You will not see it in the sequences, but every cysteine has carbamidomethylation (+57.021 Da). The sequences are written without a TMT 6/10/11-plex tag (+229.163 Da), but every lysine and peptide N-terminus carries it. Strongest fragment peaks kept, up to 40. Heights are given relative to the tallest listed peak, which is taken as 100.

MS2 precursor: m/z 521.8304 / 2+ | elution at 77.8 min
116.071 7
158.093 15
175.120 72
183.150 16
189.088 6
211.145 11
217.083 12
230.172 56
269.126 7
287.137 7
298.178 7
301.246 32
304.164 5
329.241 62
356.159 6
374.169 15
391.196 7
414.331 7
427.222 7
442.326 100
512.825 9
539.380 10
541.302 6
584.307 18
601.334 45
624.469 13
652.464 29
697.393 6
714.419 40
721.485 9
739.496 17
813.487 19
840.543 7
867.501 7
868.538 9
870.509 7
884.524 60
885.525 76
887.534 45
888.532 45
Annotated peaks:
175.120 → y1 +R
304.164 → y2 +E
391.196 → y3 +S
601.334 → y5 +PI
714.419 → y6 +L
329.241 → b1 +V
442.326 → b2 +L
539.380 → b3 +P
652.464 → b4 +I
739.496 → b5 +S
868.538 → b6 +E
158.093 → y1-NH3
287.137 → y2-NH3
374.169 → y3-NH3
584.307 → y5-NH3
697.393 → y6-NH3
721.485 → b5-H2O
301.246 → a1
414.331 → a2
624.469 → a4
840.543 → a6
512.825 → prec-H2O++
183.150 → internal LP-CO
189.088 → internal SE-CO
211.145 → internal LP
217.083 → internal SE
298.178 → internal PIS
427.222 → internal PISE
230.172 → cleaved tag
Putative IDs:
- VLPISER (prob. 0.99)
PTMs: only the fixed ones
Theoretical neutral mass: 1041.6385 Da
Mass error: +7.4 ppm
Bond coverage: 6 of 6
Source protein: Threonine--tRNA ligase (thrS, B8FZH0)
Protein's organism: Desulfitobacterium hafniense
Precursor neutral mass: 1041.646 Da

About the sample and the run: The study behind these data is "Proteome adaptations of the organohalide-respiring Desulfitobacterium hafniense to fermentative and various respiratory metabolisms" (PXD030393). The analysed material came from Desulfitobacterium hafniense DCB-2. Recorded for this sample: strain: DCB-2; material: cells; extract: OFF-Gel peptide fraction; fraction: 08. Digestion was done with trypsin. Acquisition details: instrument Orbitrap Fusion Lumos, fragmentation HCD.